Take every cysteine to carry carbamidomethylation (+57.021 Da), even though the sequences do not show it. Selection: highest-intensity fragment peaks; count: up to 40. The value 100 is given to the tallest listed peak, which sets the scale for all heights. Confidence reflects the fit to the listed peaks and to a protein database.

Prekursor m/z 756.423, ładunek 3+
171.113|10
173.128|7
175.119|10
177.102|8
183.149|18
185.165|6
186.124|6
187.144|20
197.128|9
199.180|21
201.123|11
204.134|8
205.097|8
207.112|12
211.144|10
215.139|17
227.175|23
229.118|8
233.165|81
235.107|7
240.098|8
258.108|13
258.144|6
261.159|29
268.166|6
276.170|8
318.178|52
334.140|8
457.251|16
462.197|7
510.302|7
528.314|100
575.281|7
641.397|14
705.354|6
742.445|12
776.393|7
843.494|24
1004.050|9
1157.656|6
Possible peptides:
- FLGFEQIFKNSLTTLPIGGGK: 0.90
Modified residues: none
Formula: C107H167N25O29
Explained intensity: 79%
Cleavages seen: 9 of 20
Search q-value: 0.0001
Stretches of unproven order: F1-L2, F4-K9, N10-L12, P16-G18, G20-K21
Fragment matches: 171.113 is int(LG), 173.128 is int(SL-CO), 177.102 is int(GF-CO), 183.149 is int(LP-CO), 186.124 is y(2)-H2O, 187.144 is int(LT-CO), 197.128 is int(LT-H2O), 201.123 is int(SL), 204.134 is y(2), 205.097 is int(GF), 211.144 is int(LP), 215.139 is int(LT), 233.165 is a(2), 240.098 is int(EQ-H2O), 258.108 is int(EQ), 261.159 is b(2), 268.166 is int(PIG), 276.170 is int(FK), 318.178 is b(3), 334.140 is int(GFE), 462.197 is int(GFEQ), 528.314 is y(6), 641.397 is y(7), 742.445 is y(8), 843.494 is y(9), 1004.050 is b(18)^2, 1157.656 is y(12)

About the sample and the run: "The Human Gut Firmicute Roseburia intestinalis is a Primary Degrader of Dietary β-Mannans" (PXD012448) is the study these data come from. Organism: Roseburia intestinalis L1-82. The study asks how the gut Firmicute Roseburia intestinalis degrades dietary β-mannans. Cultures grown on YCFA with glucose or acetylated galactoglucomannan (AcGGM) as sole carbon source were compared by label-free proteomics of gel-fractionated proteins. Recorded for this sample: strain: L1-82; genome: PRJNA30005; medium: YCFA with 0.5% glucose; time: mid-exponential phase. Proteins were proteolysed with trypsin. Fragmentation was carried out by HCD, with Q Exactive as the instrument.